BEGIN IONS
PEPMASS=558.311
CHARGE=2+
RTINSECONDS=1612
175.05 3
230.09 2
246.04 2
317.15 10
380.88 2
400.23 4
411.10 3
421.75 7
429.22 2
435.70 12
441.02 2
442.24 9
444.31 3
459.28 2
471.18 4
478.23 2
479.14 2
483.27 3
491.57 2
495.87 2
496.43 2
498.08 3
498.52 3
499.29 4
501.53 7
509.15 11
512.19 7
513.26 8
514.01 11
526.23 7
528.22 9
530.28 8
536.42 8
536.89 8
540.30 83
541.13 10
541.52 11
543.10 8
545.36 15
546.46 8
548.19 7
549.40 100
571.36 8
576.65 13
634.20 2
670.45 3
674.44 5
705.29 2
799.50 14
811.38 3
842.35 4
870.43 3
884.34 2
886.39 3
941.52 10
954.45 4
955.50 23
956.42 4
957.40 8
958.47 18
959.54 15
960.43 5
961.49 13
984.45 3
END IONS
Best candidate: [+304.2071]-HEVEAAR (near certain, 99%)
Modifications: a TMTpro tag on the N-terminus | Elemental formula: C41[13C]7H79N13[15N]2O15 | Calculated monoisotopic mass: 1114.6056 Da | Explained intensity: 33%
Fragment matches:
y1 +R: 175.05
y3 +AA: 317.15
y5 +VE: 545.36
y6 +E: 674.44
b1 +[+304.2071]-H: 442.24
b2 +E: 571.36
b3 +V: 670.45
b4 +E: 799.50
b5 +A: 870.43
b6 +A: 941.52
y5-NH3: 528.22
precursor-H2O^2: 549.40

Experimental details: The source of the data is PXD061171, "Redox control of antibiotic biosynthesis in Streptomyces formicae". Sample from Streptomyces formicae. Experimental condition: material: whole-cell biomass; medium: SFM agar; time: 5 days growth. The protein sample was treated with trypsin for digestion. Fragment spectra were generated by CID and measured on Orbitrap Eclipse. Low-resolution MS/MS; allow 0.5 m/z on fragment masses.